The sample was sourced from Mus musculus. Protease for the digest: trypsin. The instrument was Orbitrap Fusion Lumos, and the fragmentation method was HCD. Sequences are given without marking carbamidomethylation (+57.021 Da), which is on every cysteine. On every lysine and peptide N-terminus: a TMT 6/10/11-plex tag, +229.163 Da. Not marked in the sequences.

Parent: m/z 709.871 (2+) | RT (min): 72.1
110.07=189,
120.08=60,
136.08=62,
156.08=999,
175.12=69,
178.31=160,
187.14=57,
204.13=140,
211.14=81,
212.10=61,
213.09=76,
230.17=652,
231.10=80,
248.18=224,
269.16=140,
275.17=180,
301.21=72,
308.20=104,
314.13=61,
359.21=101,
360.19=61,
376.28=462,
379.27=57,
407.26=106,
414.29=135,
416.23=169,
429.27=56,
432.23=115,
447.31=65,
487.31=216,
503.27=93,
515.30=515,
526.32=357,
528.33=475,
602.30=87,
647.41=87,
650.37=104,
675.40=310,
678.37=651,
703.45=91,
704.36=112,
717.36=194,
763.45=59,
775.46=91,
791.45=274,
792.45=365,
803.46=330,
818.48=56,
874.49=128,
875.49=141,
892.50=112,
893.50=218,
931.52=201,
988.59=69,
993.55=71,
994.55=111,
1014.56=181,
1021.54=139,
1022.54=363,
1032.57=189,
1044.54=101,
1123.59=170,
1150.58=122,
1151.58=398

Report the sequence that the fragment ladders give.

Taking the precursor at m/z 709.871 with its charge of 2+, we get a neutral mass of 1417.727 Da.

Start at 1.007 (a proton) and follow the b series from the N-terminus:
b1 359.21: +358.20 = E with the terminal +229.16
b2 416.23: +57.02 = G
b3 515.30: +99.07 = V
b4 678.37: +163.07 = Y
b5 791.45: +113.08 = L/I
b6 892.50: +101.05 = T
b7 1021.54: +129.04 = E
b8 1150.58: +129.04 = E
Subtracting water and the last b ion from MH+: 250.14 = a gap (could be H + L/I, in either order)

So far the sequence reads EGVYLTEE{250.14}, with masses in place of the unread parts. L stands for leucine or isoleucine, which have the same mass.

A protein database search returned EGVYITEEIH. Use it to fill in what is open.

IH weighs 250.143, for the gap of 250.14.
The peptide's calculated mass is 1417.729 Da.

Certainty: confident
Assignments:
- 156.08: y1
- 269.16: y2
- 359.21: b1
- 416.23: b2
- 515.30: b3
- 678.37: b4
- 791.45: b5
- 892.50: b6
- 1021.54: b7
- 1150.58: b8
- 874.49: b6-H2O
- 487.31: a3
- 650.37: a4
- 763.45: a5
- 993.55: a7
- 110.07: Imm-H
- 136.08: Imm-Y
- 230.17: whole tag
- 875.49: b6-H2O 13C